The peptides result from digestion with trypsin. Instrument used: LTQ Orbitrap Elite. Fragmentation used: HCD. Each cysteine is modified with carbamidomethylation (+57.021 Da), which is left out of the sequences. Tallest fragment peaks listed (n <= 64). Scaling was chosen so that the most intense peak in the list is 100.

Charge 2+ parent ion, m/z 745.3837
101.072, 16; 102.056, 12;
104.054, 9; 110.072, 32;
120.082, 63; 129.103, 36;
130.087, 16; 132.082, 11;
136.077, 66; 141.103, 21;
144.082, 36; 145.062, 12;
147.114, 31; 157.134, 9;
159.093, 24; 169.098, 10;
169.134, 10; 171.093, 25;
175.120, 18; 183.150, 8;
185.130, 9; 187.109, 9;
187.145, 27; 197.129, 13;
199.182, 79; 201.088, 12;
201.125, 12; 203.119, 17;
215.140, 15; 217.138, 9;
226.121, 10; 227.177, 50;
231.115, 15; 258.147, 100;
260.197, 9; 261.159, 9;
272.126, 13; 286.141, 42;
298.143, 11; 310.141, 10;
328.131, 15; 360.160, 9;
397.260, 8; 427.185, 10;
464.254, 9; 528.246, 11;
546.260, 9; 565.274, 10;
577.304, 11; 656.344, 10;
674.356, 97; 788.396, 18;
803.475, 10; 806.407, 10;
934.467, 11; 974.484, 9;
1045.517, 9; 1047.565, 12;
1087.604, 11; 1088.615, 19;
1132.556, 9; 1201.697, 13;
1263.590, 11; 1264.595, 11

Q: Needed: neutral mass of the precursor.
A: (m/z − 1.00728) × 2 = 1488.753 Da.

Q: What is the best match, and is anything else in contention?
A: IIMSAWNPPDFAK, confident

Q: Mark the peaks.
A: y6 = 674.36 | a2 = 199.18 | immonium F = 120.08 | b2 = 227.18 | y1-H2O = 129.10 | y1 = 147.11 | immonium W = 159.09 | y7 = 788.40 | y1-NH3 = 130.09 | y2-NH3 = 201.13 | PPDFA internal = 528.25 | y11 iso1 = 1264.60 | y5 = 577.30 | y11 = 1263.59 | y6-H2O = 656.34 | PPD internal = 310.14 | immonium M = 104.05 | y9 = 1045.52 | y8 = 974.48 | PDF internal = 360.16 | y10 = 1132.56

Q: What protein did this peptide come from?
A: Thymidylate synthase (TMP1, P12461), residues 158 to 170.

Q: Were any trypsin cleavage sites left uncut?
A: No site was missed.